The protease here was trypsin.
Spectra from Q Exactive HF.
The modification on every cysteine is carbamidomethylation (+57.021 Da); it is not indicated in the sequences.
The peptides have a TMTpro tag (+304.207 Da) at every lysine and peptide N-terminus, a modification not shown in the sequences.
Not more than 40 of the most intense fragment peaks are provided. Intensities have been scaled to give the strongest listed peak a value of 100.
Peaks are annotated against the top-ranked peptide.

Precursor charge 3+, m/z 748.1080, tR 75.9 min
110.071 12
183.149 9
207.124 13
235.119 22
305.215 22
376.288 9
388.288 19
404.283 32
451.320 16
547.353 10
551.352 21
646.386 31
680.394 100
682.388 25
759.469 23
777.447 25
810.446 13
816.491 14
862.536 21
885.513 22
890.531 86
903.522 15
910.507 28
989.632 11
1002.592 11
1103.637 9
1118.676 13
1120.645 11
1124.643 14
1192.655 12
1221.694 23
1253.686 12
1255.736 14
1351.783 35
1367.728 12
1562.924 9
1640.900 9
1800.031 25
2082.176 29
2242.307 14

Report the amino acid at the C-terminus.
Leucine or isoleucine, L/I.

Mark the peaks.
989.632 is y6; 1118.676 is y7; 1255.736 is y8; 1562.924 is y11; 404.283 is b1; 551.352 is b2; 680.394 is b3; 777.447 is b4; 890.531 is b5; 1124.643 is b7; 1253.686 is b8; 1367.728 is b9; 1800.031 is b10; 376.288 is a1; 862.536 is a5; 2242.307 is prec; 207.124 is internal PH-28; 235.119 is internal PH; 547.353 is internal NK; 910.507 is internal PHENK; 110.071 is immonium H; 305.215 is whole tag

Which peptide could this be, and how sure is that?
{"VFEPLPHENKPLTL": "99%"}

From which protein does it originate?
Cystatin-B (Cstb, P01041), residues 69 to 82.

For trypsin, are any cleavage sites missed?
None were missed.

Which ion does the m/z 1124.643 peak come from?
It is b7 at m/z 1124.643: the first 7 residues (VFEPLPH), charge 1+.